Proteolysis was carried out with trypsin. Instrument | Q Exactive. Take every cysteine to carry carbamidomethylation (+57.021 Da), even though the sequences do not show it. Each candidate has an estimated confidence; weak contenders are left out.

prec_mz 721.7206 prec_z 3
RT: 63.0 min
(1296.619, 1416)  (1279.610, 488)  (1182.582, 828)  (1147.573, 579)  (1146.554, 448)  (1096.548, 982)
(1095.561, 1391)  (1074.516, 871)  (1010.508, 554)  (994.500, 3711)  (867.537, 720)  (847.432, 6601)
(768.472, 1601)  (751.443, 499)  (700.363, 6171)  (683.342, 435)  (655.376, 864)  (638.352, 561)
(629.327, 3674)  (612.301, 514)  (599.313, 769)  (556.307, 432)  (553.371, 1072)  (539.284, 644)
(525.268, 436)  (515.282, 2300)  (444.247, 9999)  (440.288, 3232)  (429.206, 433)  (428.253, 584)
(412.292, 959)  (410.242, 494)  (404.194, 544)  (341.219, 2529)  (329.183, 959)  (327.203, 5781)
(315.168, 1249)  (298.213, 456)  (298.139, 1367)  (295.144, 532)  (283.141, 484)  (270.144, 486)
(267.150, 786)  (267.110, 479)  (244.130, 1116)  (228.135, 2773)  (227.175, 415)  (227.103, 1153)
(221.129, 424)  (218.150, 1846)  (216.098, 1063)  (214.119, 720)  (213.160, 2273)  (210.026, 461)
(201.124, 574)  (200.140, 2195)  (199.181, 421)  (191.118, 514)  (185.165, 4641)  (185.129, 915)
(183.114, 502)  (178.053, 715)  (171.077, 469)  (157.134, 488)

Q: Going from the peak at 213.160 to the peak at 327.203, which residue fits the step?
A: Peak-to-peak difference 114.043; matches asparagine (N), residue mass 114.043.

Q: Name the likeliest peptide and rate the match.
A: VINLLSGAVNSTFFANAPEAK 99%

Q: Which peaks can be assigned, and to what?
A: 185.165 is a2; 199.181 is int LL-CO; 200.140 is y2-H2O; 201.124 is y2-NH3; 213.160 is b2; 214.119 is int VN; 216.098 is int SGA; 218.150 is y2; 227.103 is int PE; 227.175 is int LL; 228.135 is int IN; 267.150 is int FF-CO; 283.141 is int NAP; 295.144 is int FF; 298.139 is int APE; 315.168 is y6 2+; 327.203 is b3; 329.183 is y3-H2O; 341.219 is int INL; 404.194 is int FANA; 412.292 is a4; 428.253 is int NLLS; 440.288 is b4; 444.247 is y4; 515.282 is y5; 553.371 is b5; 612.301 is y6-NH3; 629.327 is y6; 683.342 is y7-NH3; 700.363 is y7; 751.443 is b8-NH3; 847.432 is y8; 867.537 is b9; 994.500 is y9; 1182.582 is y11; 1296.619 is y12

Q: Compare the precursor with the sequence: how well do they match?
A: Error +1.3 ppm vs. calculated m/z 721.7197.

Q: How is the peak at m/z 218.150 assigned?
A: Ion y2 is the peak at m/z 218.150: the last 2 residues (AK), charge 1+.

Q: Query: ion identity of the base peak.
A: The signal at m/z 444.247 corresponds to y4, namely the last 4 residues (PEAK), charge 1+.

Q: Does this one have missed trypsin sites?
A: No site was missed.